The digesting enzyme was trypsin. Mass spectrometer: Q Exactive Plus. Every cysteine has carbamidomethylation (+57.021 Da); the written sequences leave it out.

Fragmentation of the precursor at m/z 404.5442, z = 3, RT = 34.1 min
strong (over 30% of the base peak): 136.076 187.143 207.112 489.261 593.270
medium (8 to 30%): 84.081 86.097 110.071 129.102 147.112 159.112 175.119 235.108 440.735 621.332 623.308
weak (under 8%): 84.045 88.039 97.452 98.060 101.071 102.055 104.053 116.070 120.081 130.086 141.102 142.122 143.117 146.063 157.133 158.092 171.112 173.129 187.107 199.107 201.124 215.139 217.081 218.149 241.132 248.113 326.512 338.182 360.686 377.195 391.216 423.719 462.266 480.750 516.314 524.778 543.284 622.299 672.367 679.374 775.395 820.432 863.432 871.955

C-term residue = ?
R = arginine.

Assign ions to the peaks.
175.12 y1 +R; 338.18 y2 +Y; 623.31 y5 +PST; 440.74 y7^2+ +TR; 489.26 y8^2+ +P; 326.51 y8^3+; 524.78 y9^2+ +A; 235.11 b2 +YA; 158.09 y1-17; 863.43 y7-17; 480.75 y8-17^2+; 207.11 a2; 171.11 PT-28 internal; 199.11 PT internal; 136.08 imm Y

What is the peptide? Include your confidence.
* YAPTRPSTYR (0.99)